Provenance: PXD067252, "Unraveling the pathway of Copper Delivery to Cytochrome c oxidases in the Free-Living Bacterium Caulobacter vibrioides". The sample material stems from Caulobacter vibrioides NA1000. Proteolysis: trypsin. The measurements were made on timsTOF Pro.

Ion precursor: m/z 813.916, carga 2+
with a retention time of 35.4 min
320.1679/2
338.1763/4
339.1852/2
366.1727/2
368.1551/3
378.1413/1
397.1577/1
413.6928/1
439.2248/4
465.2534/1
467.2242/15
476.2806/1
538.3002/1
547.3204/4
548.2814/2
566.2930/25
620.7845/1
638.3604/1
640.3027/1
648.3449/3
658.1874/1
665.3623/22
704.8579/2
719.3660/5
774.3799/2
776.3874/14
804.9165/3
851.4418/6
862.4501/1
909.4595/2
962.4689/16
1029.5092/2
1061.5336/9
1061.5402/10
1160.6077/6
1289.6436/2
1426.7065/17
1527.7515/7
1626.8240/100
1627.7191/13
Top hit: VTHEVVWGGDASITR, 0.99
Mods: none
Chemical formula: C71H111N21O23
Theoretical neutral mass: 1625.8162 Da
Matched intensity: 83%
Cleavages seen: 10 of 14
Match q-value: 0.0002
Source protein: TonB-dependent outer membrane channel HutA (hutA, A0A0H3CA06)
Precursor neutral mass: 1625.817 Da
Fragment matches: b3-H2O = 320.1679, internal-THE = 368.1551, b4 = 467.2242, y4 = 476.2806, a5 = 538.3002, y5 = 547.3204, b5-H2O = 548.2814, b5 = 566.2930, b6 = 665.3623, y13-H2O++ = 704.8579, y7 = 719.3660, y8 = 776.3874, precursor-H2O++ = 804.9165, b7 = 851.4418, y9 = 962.4689, y10 = 1061.5402, y11 = 1160.6077, y12 = 1289.6436, y13 = 1426.7065, y14 = 1527.7515, precursor = 1626.8240